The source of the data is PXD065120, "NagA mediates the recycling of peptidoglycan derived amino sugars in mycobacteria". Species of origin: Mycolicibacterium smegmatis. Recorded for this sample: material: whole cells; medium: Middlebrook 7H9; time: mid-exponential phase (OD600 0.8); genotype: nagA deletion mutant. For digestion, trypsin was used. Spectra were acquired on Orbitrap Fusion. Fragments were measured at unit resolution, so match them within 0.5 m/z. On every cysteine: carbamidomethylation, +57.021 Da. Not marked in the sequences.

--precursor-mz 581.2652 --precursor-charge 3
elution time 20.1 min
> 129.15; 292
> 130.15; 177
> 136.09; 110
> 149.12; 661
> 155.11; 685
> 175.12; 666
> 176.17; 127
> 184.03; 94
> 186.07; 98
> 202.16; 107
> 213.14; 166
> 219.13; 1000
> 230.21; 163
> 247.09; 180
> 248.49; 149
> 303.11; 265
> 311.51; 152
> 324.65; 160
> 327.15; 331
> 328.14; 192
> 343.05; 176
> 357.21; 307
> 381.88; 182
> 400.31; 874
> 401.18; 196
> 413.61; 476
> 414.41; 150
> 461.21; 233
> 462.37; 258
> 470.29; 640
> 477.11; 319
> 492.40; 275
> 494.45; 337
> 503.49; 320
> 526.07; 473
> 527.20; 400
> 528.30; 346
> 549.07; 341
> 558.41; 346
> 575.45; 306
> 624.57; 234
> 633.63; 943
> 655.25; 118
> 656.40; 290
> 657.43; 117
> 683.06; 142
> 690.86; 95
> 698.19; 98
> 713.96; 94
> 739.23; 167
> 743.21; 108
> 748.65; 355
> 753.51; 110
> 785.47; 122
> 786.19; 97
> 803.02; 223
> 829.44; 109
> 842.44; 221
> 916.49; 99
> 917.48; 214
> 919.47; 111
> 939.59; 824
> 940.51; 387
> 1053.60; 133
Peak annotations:
175.12	y1
303.11	y2
400.31	y3
528.30	y4
656.40	y5
785.47	y6
842.44	y7
939.59	y8
470.29	y8²⁺
1053.60	y9
633.63	y11²⁺
690.86	y12²⁺
748.65	y13²⁺
247.09	b2
477.11	b4
219.13	a2
461.21	y12³⁺ or y8-H2O²⁺
575.45	p-H2O³⁺
401.18	y3 13C
657.43	y5 13C
940.51	y8 13C
Matches:
#1 M[Oxidation]VDDPDNPGEQKPQR [firm, 99%]
Formula: C70H112N22O28S
Bond coverage: 12 of 14
From protein: DNA topoisomerase 1 (topA, A0R5D9)
Location: 664-678
Taxon: Mycolicibacterium smegmatis
Observed mass: 1740.774 Da
Order not shown by the fragments: M1-V2, P5-D6